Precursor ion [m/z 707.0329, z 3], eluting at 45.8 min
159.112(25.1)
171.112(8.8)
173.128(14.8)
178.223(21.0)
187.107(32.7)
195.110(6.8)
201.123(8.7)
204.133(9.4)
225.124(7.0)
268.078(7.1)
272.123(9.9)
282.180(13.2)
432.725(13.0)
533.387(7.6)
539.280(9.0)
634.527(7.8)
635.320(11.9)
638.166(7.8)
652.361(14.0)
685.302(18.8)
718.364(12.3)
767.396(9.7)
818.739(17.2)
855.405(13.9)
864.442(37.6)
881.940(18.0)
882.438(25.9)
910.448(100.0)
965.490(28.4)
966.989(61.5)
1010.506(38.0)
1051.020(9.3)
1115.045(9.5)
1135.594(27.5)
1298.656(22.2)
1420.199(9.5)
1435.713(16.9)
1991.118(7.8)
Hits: unknown

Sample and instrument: Cleavage enzyme: trypsin. Mass spectrometer Orbitrap Fusion Lumos, fragmentation HCD.